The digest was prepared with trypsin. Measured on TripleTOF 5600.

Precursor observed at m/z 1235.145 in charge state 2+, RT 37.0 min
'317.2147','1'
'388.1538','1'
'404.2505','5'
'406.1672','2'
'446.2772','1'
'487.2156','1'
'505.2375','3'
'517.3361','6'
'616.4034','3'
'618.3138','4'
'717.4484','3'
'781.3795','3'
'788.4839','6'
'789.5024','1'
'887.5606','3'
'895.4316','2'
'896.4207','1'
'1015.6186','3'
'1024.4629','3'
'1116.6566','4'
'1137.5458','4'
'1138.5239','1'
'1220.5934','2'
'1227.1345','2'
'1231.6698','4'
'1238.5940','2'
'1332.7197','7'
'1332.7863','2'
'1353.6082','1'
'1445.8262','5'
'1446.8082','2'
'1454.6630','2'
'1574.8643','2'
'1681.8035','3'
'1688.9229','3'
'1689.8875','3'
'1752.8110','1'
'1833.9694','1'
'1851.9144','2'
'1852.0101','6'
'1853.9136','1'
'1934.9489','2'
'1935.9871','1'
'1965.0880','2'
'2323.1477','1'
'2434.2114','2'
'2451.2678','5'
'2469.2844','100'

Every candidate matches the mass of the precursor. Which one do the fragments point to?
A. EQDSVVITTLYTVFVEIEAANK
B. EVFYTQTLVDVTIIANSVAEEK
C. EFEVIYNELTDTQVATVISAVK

The answer is C. b and y ions that find a matching peak: 1 for A, 1 for B and 29 for C.

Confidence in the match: 99%
Peaks accounted for: y3 = 317.2147, y4 = 404.2505, y5 = 517.3361, y6 = 616.4034, y7 = 717.4484, y8 = 788.4839, y9 = 887.5606, y10 = 1015.6186, y11 = 1116.6566, y12 = 1231.6698, y13 = 1332.7197, y14 = 1445.8262, y15 = 1574.8643, y16 = 1688.9229, y18 = 1965.0880, b3 = 406.1672, b4 = 505.2375, b5 = 618.3138, b6 = 781.3795, b7 = 895.4316, b8 = 1024.4629, b9 = 1137.5458, b10 = 1238.5940, b11 = 1353.6082, b12 = 1454.6630, b14 = 1681.8035, b15 = 1752.8110, b16 = 1853.9136, b21 = 2323.1477, y17-H2O = 1833.9694, b3-H2O = 388.1538, b4-H2O = 487.2156, b10-H2O = 1220.5934, b17-H2O = 1934.9489, parent = 2469.2844